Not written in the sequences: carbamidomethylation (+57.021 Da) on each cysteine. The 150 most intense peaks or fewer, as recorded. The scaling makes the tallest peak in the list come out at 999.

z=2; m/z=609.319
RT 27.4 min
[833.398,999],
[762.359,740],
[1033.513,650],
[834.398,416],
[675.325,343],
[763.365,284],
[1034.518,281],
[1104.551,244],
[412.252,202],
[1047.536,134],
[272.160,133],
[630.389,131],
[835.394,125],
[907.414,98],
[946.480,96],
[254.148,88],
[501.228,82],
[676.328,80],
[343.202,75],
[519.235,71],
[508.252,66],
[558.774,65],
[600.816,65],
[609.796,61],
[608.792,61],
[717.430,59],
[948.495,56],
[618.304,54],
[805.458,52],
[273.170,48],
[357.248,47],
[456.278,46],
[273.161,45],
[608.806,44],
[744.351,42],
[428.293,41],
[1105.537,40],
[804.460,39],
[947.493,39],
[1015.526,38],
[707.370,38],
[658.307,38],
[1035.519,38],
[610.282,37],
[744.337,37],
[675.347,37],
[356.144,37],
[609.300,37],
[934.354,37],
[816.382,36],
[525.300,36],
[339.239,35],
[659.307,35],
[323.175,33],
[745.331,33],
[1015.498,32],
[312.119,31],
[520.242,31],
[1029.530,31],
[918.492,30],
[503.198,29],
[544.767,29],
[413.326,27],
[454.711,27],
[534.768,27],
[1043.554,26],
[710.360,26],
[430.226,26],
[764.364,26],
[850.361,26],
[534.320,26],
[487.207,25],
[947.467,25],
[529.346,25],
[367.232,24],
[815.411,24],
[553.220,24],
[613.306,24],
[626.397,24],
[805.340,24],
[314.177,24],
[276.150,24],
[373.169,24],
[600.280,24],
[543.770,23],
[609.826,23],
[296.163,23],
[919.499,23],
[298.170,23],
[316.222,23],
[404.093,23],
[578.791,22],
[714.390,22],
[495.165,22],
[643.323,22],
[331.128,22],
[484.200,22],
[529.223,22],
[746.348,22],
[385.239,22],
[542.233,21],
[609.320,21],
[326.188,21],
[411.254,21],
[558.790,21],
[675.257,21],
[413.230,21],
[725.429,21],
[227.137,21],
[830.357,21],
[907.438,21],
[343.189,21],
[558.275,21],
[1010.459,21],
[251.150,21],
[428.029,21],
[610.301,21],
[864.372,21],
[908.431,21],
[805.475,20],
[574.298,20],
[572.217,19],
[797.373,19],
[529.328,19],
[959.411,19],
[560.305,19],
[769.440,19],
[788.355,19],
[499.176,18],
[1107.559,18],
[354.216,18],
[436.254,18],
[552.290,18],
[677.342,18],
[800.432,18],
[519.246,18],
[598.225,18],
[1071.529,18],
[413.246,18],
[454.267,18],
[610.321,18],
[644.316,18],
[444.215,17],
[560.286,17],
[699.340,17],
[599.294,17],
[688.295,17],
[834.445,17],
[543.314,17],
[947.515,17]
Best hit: IASLASGVENEK 0.99
Mods: none | Formula: C51H88N14O20 | Monoisotopic mass: 1216.6299 Da | Explained intensity: 61% | Bonds covered: 10 of 11 | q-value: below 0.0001
Fragment ions:
* 833.398 = y8
* 762.359 = y7
* 1033.513 = y10
* 834.398 = y8 isotope
* 675.325 = y6
* 763.365 = y7 isotope
* 1034.518 = y10 isotope
* 1104.551 = y11
* 272.160 = b3
* 835.394 = y8 2nd isotope
* 946.480 = y9
* 254.148 = b3-18
* 501.228 = y4-18
* 676.328 = y6 isotope
* 519.235 = y4
* 508.252 = y10-18^2+
* 600.816 = precursor-17^2+
* 618.304 = y5
* 357.248 = a4
* 456.278 = b5
* 273.161 = b3 isotope
* 744.351 = y7-18
* 658.307 = y6-17
* 1035.519 = y10 2nd isotope
* 816.382 = y8-17
* 525.300 = b6-18
* 745.331 = y7-17
* 1015.498 = y10-18
* 520.242 = y4 isotope
* 764.364 = y7 2nd isotope
* 367.232 = b4-18
* 276.150 = y2
* 373.169 = y3-17
* 543.770 = y11-18^2+
* 609.826 = precursor^2+ isotope
* 385.239 = b4
* 609.320 = precursor^2+
* 1071.529 = b11
* 543.314 = b6

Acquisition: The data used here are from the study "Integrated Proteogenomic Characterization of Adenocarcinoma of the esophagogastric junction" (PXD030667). The sample was taken from Homo sapiens. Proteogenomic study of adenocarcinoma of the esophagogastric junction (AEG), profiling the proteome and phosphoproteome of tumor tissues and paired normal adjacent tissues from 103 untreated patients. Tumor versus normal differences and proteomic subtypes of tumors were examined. Digestion: trypsin. Spectra were acquired on autoflex.